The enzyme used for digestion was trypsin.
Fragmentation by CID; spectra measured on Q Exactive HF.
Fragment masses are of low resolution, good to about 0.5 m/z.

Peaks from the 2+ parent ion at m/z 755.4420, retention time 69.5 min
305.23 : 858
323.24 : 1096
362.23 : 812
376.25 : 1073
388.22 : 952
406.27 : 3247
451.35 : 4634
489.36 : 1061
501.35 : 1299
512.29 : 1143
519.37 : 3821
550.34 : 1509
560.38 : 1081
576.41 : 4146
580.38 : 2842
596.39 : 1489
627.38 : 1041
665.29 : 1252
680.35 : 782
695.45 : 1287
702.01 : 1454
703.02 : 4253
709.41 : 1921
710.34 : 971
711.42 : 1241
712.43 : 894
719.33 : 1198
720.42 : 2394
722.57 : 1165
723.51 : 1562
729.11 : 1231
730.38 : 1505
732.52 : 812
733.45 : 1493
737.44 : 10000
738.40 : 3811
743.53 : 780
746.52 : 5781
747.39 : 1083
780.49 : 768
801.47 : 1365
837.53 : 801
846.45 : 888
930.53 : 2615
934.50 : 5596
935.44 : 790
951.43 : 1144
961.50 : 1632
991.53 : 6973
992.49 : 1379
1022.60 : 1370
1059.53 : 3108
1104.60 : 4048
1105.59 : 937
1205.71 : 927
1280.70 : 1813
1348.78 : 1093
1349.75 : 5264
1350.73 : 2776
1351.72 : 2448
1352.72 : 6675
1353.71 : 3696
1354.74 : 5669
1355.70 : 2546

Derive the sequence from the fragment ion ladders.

From precursor m/z 755.4420 and charge 2+, the neutral mass comes to 1508.869 Da.

The y ions, taken from the C-terminus, build up from water plus a proton (19.018):
y1 451.35: +432.33 = K(+304.21)
y2 580.38: +129.03 = E
y3 709.41: +129.03 = E
y4 780.49: +71.08 = A
y5 837.53: +57.04 = G
y6 934.50: +96.97 = P
y7 991.53: +57.03 = G
y8 1104.60: +113.07 = L/I
Difference between MH+ and the last y ion: 405.28 = T with the terminal +304.21

b ladder, read from the N-terminal end, beginning with a proton (1.007):
b1 406.27: +405.26 = T with the terminal +304.21
b2 519.37: +113.10 = L/I
b3 576.41: +57.04 = G
b5 730.38: +153.97 = perhaps G + P (order unknown)
b6 801.47: +71.09 = A
b7 930.53: +129.06 = E
b8 1059.53: +129.00 = E
MH+ - H2O - last b ion: 432.34 = K(+304.21)

Record: peptide (+304.21)-TLGPGAEEK(+304.21), matched; mass 1508.870 Da, calculated. Note that the steps do not separate L from I.

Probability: 99%
Ions assigned:
ion	m/z
y(7)	991.53
parent-H2O²⁺	746.52
y(6)	934.50
y(1)	451.35
b(3)	576.41
y(8)	1104.60
b(2)	519.37
b(1)	406.27
b(8)	1059.53
y(2)	580.38
b(7)	930.53
y(3)	709.41
b(5)	730.38
y(7) iso1	992.49
b(6)	801.47
b(2)-H2O	501.35
y(3) iso1	710.34
y(8) iso1	1105.59
y(5)	837.53
y(6) iso1	935.44
y(4)	780.49